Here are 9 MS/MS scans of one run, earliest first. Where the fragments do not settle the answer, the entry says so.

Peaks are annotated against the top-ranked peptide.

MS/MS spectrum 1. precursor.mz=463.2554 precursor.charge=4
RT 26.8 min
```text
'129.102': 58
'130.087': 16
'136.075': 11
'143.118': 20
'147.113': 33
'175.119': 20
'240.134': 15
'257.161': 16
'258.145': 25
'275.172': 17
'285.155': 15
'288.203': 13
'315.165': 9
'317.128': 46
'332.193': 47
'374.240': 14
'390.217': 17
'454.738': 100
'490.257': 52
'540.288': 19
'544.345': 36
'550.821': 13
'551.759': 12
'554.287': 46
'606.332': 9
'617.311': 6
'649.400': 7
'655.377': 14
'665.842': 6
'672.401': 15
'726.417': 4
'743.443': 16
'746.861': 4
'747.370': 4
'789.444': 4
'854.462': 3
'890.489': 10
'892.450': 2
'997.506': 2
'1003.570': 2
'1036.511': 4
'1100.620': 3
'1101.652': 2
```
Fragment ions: 147.113 (y1 +K), 374.240 (y3 +NI), 544.345 (y5 +AV), 672.401 (y6 +Q), 743.443 (y7 +A), 390.217 (b8^2+), 454.738 (b9^2+ +E), 490.257 (b10^2+ +A), 554.287 (b11^2+ +Q), 129.102 (y1-18), 130.087 (y1-17), 655.377 (y6-17), 726.417 (y7-17), 285.155 (AVN internal)
ID: RRPGGPTGEAQAQAVNIK
Reliability: strong, 90%
Also possible: none
Error: +0.4 ppm

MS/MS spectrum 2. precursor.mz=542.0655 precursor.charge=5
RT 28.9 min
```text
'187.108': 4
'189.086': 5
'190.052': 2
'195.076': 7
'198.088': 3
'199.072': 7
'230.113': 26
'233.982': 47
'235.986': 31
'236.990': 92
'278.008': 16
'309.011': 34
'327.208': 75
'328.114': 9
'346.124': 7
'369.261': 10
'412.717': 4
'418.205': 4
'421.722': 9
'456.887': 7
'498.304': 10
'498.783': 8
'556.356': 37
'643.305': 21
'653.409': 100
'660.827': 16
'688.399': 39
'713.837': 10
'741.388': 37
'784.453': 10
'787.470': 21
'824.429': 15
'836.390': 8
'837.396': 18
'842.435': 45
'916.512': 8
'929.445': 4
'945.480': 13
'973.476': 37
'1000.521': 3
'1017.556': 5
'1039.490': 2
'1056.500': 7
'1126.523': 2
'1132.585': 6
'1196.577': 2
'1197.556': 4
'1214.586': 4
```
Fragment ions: 688.399 (y6), 787.470 (y7 +V), 916.512 (y8 +E), 1017.556 (y9 +T), 1132.585 (y10 +D), 660.827 (y12^2+ +GM), 230.113 (b2 +TQ), 643.305 (b12^2+), 713.837 (b14-17^2+)
ID: TQASKDRPDATNTGMDTEVGLNKEK
Reliability: strong, 90%
Also possible: none
Error: -0.6 ppm
Likely interfering peptide: RIVEQDTMPPKGVR, 3+, precursor 542.63. Ions: 369.261 (b3), 498.304 (b4), 556.356 (y5), 653.409 (y6), 741.388 (b6), 784.453 (y7), 842.435 (b7), 973.476 (b8), 1000.521 (y9)

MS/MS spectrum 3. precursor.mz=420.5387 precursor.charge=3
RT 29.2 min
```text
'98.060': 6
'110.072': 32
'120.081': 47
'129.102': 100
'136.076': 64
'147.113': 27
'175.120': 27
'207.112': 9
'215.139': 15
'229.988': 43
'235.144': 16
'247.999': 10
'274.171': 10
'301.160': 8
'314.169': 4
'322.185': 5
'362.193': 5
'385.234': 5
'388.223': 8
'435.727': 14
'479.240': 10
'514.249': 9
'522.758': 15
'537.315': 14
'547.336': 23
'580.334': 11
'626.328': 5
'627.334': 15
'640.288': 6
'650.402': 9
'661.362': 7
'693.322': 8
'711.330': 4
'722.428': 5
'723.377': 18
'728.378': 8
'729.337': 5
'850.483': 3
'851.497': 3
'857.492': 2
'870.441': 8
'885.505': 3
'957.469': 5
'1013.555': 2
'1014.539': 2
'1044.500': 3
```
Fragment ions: 175.120 (y1 +R), 537.315 (y4 +KFS), 723.377 (y6 +GE), 362.193 (y6^2+), 870.441 (y7 +F), 435.727 (y7^2+), 957.469 (y8 +S), 479.240 (y8^2+), 1044.500 (y9 +S), 522.758 (y9^2+), 514.249 (y9-17^2+), 120.081 (imm(F))
ID: SGASSFGEKFSR
Reliability: very strong, 99%
Also possible: none
Error: +0.0 ppm

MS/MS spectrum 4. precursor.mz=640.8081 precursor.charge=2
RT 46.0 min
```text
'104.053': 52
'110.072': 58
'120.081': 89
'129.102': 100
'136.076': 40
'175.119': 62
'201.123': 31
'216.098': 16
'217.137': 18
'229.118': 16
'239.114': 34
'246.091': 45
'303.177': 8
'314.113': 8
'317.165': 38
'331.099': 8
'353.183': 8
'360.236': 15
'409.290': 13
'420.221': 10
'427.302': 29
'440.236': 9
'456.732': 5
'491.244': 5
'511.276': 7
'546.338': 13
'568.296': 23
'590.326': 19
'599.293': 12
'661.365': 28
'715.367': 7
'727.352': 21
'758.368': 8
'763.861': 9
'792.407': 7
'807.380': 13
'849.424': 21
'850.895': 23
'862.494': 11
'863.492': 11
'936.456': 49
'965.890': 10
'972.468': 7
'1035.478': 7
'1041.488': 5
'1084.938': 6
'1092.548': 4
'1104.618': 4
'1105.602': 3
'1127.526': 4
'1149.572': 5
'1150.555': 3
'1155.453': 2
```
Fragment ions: 175.119 (y1 +R), 420.221 (y4 +GST), 590.326 (y6 +GL), 661.365 (y7 +A), 792.407 (y8 +M), 849.424 (y9 +G), 936.456 (y10 +S), 1092.548 (y12 +GV), 1149.572 (y13 +G), 246.091 (b3 +MGG), 104.053 (imm(M))
ID: MGGVSGMAGLGSTR
Reliability: very strong, 99%
Also possible: none
Error: +0.3 ppm

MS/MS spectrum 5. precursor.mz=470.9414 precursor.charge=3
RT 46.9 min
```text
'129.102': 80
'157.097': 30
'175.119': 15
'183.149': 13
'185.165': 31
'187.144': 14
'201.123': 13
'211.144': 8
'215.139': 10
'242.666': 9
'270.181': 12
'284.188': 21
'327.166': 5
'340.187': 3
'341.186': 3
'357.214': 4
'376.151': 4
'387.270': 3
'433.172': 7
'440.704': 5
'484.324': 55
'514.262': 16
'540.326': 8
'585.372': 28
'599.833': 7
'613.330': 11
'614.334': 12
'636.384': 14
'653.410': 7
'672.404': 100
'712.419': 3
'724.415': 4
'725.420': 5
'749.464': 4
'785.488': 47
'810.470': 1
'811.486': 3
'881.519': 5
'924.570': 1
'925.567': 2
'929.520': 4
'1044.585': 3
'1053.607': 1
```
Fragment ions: 540.326 (y5), 653.410 (y6 +L), 881.519 (y8 +DI), 1044.585 (y9 +Y), 599.833 (y11^2+ +GP), 270.181 (b3 +LVG), 129.102 (y1-18), 636.384 (y6-17), 749.464 (y7-17), 185.165 (a2)
ID: LVGPYDILAGKHK
Reliability: strong, 90%
Also possible: none
Error: -0.5 ppm
Likely interfering peptide: GVISTPVIR, 2+, precursor 471.29. Ions: 157.097 (b2), 175.119 (y1), 357.214 (b4), 387.270 (y3), 484.324 (y4), 585.372 (y5), 672.404 (y6), 785.488 (y7)

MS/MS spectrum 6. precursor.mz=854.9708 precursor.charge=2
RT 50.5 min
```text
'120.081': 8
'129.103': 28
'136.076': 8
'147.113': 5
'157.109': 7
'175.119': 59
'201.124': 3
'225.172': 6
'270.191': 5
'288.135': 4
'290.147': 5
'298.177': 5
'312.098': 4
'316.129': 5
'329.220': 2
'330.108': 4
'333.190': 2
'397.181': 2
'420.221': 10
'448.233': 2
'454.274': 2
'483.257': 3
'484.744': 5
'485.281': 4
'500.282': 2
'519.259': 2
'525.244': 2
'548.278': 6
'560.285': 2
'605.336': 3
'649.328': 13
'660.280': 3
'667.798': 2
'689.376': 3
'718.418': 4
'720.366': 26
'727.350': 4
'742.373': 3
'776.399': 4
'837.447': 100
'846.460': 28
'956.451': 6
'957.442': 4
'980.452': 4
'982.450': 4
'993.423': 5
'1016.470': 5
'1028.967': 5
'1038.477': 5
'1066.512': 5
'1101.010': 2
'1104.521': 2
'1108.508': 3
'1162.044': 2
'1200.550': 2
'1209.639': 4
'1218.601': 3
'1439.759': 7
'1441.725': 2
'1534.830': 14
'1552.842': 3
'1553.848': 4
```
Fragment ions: 175.119 (y1 +R), 290.147 (y2 +D), 500.282 (y4 +PL), 1439.759 (y14), 720.366 (y14^2+), 1552.842 (y15 +I), 270.191 (b2 +RI), 454.274 (b4 +PS), 1209.639 (b12), 605.336 (b12^2+), 1534.830 (b15 +PLD), 157.109 (y1-18), 483.257 (y4-17), 846.460 (precursor-17^2+), 298.177 (IPS internal), 1553.848 (y15 isotope)
ID: RIPSAVSSPLNSPLDR
Reliability: strong, 90%
Also possible: none
Error: +0.2 ppm

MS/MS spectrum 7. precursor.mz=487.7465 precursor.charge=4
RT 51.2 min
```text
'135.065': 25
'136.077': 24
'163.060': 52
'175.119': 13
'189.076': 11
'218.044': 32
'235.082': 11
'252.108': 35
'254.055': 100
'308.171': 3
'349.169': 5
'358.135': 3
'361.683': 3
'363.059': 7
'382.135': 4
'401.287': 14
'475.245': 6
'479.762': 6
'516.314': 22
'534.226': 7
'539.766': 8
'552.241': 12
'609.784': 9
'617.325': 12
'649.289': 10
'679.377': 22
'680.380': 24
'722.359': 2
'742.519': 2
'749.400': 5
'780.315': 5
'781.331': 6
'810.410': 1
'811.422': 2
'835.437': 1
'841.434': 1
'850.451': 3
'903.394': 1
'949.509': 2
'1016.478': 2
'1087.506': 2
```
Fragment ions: 617.325 (y5), 841.434 (b7), 609.784 (b10^2+ +FDD), 136.077 (imm(Y))
ID: MALKHPYFDDLDNQIK
Reliability: weak, 60%
Also possible: none
Likely interfering peptide: VAHEDPMYDIIR, 3+, precursor 486.91. Ions: 175.119 (y1), 308.171 (b3), 401.287 (y3), 516.314 (y4), 552.241 (b5), 649.289 (b6), 679.377 (y5)

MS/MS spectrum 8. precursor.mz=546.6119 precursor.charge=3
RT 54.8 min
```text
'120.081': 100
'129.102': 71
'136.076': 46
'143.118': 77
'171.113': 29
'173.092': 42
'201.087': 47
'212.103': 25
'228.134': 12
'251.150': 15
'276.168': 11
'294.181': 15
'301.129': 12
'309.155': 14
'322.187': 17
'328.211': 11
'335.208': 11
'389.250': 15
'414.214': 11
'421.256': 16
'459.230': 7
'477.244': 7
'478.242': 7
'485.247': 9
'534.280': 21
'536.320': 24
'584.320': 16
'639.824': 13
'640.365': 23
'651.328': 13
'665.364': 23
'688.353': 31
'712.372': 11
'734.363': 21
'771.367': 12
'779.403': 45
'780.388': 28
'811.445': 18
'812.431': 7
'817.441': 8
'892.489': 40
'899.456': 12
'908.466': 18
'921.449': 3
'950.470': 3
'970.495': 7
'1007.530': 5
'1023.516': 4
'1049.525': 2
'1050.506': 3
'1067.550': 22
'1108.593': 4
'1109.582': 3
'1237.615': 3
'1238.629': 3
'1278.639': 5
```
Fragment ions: 651.328 (y5), 908.466 (y7 +KE), 1007.530 (y8 +V), 1108.593 (y9 +T), 1237.615 (y10 +E), 734.363 (y12^2+ +TE), 171.113 (b2 +AV), 485.247 (b9-18^2+), 143.118 (a2), 120.081 (imm(F)), 1238.629 (y10 isotope)
ID: AVTEETVKEFMTPR
Reliability: strong, 90%
Also possible: none
Error: +0.5 ppm
Likely interfering peptide: VAIHYINPPNPAKDNFTFK, 4+, precursor 547.29. Ions: 294.181 (y2), 421.256 (b4), 584.320 (b5), 771.367 (y6), 811.445 (b7), 899.456 (y7), 970.495 (y8), 1067.550 (y9)

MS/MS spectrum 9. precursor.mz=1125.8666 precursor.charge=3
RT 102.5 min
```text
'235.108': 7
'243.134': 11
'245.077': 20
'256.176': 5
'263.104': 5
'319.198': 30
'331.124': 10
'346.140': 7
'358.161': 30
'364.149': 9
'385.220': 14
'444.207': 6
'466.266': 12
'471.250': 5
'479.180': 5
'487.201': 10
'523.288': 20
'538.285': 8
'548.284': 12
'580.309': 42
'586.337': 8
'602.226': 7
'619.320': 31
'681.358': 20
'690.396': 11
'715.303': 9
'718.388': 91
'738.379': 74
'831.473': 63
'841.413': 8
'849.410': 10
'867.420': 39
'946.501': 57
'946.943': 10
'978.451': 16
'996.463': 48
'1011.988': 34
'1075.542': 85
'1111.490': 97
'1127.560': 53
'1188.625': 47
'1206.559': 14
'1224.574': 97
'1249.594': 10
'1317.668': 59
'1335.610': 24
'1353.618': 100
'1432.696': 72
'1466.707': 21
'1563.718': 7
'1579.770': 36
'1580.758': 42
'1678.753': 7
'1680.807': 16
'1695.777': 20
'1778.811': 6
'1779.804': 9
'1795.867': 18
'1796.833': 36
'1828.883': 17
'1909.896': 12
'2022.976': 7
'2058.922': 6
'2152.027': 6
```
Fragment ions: 319.198 (y3 +TAK), 466.266 (y4 +F), 523.288 (y5 +G), 580.309 (y6 +G), 681.358 (y7 +T), 738.379 (y8 +G), 867.420 (y9 +E), 996.463 (y10 +E), 1111.490 (y11 +D), 1224.574 (y12 +L), 1353.618 (y13 +E), 1466.707 (y14 +L), 1580.758 (y15 +N), 1695.777 (y16 +D), 1796.833 (y17 +T), 2058.922 (y19 +DF), 256.176 (b2 +RV), 385.220 (b3 +E), 548.284 (b4 +Y), 619.320 (b5 +A), 718.388 (b6 +V), 831.473 (b7 +L), 946.501 (b8 +D), 1075.542 (b9 +E), 1188.625 (b10 +L), 1317.668 (b11 +E), 1432.696 (b12 +D), 1579.770 (b13 +F), 1680.807 (b14 +T), 1909.896 (b16 +DN), 2022.976 (b17 +L), 1011.988 (b17^2+), 2152.027 (b18 +E), 849.410 (y9-18), 978.451 (y10-18), 1206.559 (y12-18), 1335.610 (y13-18), 1563.718 (y15-17), 1678.753 (y16-17), 1779.804 (y17-17), 1778.811 (b15-17), 690.396 (a6), 235.108 (YA internal), 243.134 (EL internal), 245.077 (DE internal), 263.104 (DF internal), 331.124 (TDN internal), 346.140 (EYA-18 internal), 358.161 (LDE internal), 364.149 (EYA internal), 444.207 (TDNL internal), 479.180 (DFTD internal), 487.201 (DELE internal)
ID: RVEYAVLDELEDFTDNLELDEEGTGGFTAK
Reliability: very strong, 99%
Also possible: none
Error: +3.0 ppm

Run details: The sample is from Mus musculus. The sample: material: nuclear extract; extract: GFP-trap immunoprecipitate. Digestion protease: trypsin. Instrument used: Q Exactive HF-X. Fragmentation used: HCD.